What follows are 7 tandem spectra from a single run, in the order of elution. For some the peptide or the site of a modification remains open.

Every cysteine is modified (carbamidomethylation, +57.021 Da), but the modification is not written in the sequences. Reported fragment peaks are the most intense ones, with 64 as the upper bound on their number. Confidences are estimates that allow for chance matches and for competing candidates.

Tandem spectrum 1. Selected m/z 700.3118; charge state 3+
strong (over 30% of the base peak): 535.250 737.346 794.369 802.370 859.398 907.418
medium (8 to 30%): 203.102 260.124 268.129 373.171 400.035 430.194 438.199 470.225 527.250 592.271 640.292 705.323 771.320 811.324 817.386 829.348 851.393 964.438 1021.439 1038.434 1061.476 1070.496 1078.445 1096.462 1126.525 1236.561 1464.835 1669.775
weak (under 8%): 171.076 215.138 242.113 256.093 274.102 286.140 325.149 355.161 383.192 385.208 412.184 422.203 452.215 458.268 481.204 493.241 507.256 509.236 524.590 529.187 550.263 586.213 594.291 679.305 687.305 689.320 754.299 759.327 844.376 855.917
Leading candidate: no confident match
Precursor neutral mass: 2097.914 Da

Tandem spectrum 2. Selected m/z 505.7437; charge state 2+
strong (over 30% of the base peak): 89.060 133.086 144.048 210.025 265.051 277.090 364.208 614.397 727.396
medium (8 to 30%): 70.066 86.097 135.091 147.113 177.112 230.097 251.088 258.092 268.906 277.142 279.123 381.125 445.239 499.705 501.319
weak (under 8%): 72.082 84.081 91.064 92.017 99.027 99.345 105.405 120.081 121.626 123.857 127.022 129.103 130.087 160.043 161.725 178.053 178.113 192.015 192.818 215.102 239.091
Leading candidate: unidentified
Precursor neutral mass: 1009.473 Da

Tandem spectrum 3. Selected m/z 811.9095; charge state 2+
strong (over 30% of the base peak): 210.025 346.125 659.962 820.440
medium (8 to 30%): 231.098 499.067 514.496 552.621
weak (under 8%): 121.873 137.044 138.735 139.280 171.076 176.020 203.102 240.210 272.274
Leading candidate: TEDVSGTITVDGSTLK
ID confidence: 60%
Precursor neutral mass: 1621.804 Da
Fragment assignments:
m/z 203.10: a2
m/z 231.10: b2
m/z 346.13: b3
m/z 820.44: y8

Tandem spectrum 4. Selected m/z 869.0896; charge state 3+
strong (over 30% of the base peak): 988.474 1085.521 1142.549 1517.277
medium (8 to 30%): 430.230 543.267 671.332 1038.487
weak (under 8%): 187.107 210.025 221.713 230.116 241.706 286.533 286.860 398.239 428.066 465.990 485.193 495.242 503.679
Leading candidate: unassigned
Precursor neutral mass: 2604.247 Da

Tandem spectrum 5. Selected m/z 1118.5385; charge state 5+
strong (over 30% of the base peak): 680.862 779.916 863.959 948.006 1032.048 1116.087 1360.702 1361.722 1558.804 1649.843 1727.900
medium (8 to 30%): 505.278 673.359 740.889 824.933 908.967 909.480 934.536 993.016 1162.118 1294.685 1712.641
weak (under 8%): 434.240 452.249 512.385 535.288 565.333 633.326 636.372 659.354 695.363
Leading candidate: not identified
Precursor neutral mass: 5587.656 Da

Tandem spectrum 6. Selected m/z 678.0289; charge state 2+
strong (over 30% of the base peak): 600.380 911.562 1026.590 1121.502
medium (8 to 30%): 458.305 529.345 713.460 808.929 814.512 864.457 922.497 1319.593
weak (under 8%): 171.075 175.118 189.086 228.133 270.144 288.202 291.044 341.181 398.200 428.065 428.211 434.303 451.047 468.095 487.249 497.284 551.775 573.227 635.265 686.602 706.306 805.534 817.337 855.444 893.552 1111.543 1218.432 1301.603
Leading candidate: not identified
Precursor neutral mass: 1354.043 Da
Seems to contain ions of: STVQAEFDKDPTIAAGLLR, charge 3, m/z 678.03; its peaks: y1 175.12, b2 189.09, y2 288.20, y4 458.31, b5 487.25, y5 529.35, y6 600.38, y8 814.51, y9 911.56, y10 1026.59

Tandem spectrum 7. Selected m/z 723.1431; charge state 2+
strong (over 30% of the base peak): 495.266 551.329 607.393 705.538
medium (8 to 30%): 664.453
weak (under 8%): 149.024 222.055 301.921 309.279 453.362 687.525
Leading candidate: none found
Precursor neutral mass: 1444.272 Da

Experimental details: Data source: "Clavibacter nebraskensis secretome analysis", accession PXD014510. Organism: Clavibacter nebraskensis NCPPB 2581. Cells removed by centrifugation and filtration; filtrate concentrated (10 kDa), TCA-acetone precipitation, reduction, alkylation, dialysis, trypsin digestion, C18 desalting; nanoLC (C18, 120 min gradient) Q Exactive. Sample details: material: bacterial secretome; strain: DOAB232 (weakly aggressive); medium: tomato xylem sap (non-host). The peptides result from digestion with trypsin. Data acquired on Q Exactive.